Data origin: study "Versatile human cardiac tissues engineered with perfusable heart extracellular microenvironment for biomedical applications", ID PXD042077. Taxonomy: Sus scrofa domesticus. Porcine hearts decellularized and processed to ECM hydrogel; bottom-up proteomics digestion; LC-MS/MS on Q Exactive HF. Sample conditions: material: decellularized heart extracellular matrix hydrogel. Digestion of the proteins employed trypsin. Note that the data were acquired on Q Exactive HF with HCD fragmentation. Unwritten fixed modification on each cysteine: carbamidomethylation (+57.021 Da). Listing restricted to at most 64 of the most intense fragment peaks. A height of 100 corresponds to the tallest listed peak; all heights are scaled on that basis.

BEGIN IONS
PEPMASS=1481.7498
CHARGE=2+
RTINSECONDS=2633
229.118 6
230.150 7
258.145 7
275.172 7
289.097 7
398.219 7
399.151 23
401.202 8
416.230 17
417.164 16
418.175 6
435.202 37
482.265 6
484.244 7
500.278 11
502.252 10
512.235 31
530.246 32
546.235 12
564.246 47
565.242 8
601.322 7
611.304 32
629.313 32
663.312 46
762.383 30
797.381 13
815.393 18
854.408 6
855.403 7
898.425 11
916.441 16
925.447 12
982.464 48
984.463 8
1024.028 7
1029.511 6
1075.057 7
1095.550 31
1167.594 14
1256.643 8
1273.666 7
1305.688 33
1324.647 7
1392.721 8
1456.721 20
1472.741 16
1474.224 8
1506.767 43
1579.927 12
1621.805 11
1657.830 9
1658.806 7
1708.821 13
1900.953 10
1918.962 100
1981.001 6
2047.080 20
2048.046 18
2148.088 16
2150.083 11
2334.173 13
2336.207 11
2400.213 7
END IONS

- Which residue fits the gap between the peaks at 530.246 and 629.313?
  Peak-to-peak difference 99.067; matches valine (V), residue mass 99.068.

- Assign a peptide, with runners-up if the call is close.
  ETADLVWTKPLSDGGSPILGYVVECQK (0.99)

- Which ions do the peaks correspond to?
  229.12 -> internal DL, 230.15 -> internal TK, 258.15 -> y2-NH3+, 275.17 -> y2+, 289.10 -> internal CQ, 398.22 -> internal WTK-H2O, 399.15 -> b4-H2O+, 401.20 -> internal TADL, 416.23 -> internal WTK, 417.16 -> b4+, 418.18 -> y3-NH3+, 435.20 -> y3+, 502.25 -> a5+, 512.24 -> b5-H2O+, 530.25 -> b5+, 546.24 -> y4-H2O+, 564.25 -> y4+, 601.32 -> a6+, 611.30 -> b6-H2O+, 629.31 -> b6+, 663.31 -> y5+, 762.38 -> y6+, 797.38 -> b7-H2O+, 815.39 -> b7+, 898.43 -> b8-H2O+, 916.44 -> b8+, 925.45 -> y7+, 982.46 -> y8+, 1024.03 -> y19++, 1095.55 -> y9+, 1167.59 -> y21++, 1273.67 -> y23++, 1305.69 -> y11+, 1392.72 -> y12+, 1456.72 -> b13+, 1472.74 -> p-H2O++, 1506.77 -> y14+, 1621.81 -> y15+, 1708.82 -> y16+, 1900.95 -> y18-H2O+, 1918.96 -> y18+, 2148.09 -> y20+, 2334.17 -> y21+

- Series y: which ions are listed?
  y2, y3, y4, y5, y6, y7, y8, y9, y11, y12, y14, y15, y16, y18, y19, y20, y21 and y23.